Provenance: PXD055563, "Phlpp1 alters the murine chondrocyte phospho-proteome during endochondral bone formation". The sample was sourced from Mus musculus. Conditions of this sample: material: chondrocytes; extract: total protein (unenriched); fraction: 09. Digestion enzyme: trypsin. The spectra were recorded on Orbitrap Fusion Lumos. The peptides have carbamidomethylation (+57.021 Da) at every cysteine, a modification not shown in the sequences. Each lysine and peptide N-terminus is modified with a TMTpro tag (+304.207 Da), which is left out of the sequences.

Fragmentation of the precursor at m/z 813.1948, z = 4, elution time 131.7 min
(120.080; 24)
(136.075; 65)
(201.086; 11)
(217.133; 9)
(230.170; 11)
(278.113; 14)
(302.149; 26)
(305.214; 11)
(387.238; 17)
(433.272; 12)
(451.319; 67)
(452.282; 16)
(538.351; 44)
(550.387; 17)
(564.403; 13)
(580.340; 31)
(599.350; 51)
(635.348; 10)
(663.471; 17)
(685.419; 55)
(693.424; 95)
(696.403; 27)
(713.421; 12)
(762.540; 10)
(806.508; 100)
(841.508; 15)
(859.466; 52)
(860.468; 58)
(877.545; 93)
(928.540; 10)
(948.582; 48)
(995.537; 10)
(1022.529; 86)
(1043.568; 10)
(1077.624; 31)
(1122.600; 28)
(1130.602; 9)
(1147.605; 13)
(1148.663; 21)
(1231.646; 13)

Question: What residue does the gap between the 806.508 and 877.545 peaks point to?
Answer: Observed 71.037, residue mass 71.037, matched to alanine (A).

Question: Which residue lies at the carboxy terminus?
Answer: That is lysine (K).

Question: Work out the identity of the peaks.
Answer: 806.508 b4, 693.424 b3, 877.545 b5, 451.319 y1, 685.419 y3, 948.582 b6, 538.351 y2, 580.340 b2, 1077.624 b7, 302.149 int PFG, 120.080 imm. F, 1148.663 b8, 841.508 y5, 1231.646 y9, 433.272 b1, 201.086 int AE, 305.214 whole tag, 928.540 y6, 1043.568 y7, 1130.602 y8

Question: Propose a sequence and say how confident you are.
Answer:
  QFLLAAEAIDDIPFGITSN[+0.9840]SGVFSK (98%)

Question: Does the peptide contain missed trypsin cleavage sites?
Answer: Missed sites: 0.

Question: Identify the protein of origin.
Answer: Protein disulfide-isomerase (P4hb, P09103), residues 173 to 197.

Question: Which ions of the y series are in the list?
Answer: y1, y2, y3, y5, y6, y7, y8 and y9.